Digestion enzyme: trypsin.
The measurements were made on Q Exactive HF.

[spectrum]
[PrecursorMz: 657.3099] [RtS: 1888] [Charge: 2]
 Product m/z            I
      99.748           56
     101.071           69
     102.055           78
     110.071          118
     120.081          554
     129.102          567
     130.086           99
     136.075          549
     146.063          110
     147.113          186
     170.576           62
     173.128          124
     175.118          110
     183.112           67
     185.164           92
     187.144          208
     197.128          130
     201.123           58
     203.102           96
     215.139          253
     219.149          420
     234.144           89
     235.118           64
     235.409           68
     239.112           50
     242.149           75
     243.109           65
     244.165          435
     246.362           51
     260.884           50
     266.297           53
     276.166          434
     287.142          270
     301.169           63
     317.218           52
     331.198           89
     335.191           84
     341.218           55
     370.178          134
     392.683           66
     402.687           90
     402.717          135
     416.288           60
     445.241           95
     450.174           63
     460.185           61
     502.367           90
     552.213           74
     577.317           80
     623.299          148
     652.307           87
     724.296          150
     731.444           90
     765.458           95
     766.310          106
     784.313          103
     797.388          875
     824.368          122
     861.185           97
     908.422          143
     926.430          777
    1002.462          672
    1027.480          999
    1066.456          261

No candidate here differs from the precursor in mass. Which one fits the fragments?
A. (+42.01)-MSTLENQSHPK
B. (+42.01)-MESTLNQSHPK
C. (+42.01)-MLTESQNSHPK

C, that is, (+42.01)-MLTESQNSHPK. Totals of matched b and y ions: 2 for A, 2 for B and 6 for C.

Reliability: 99%
Annotation:
101.071: imm. Q
102.055: imm. E
110.071: imm. H
129.102: y1-H2O
130.086: y1-NH3
146.063: a1
147.113: y1
244.165: y2
287.142: b2
370.178: b3-H2O
797.388: y7
908.422: y8-H2O
926.430: y8
1027.480: y9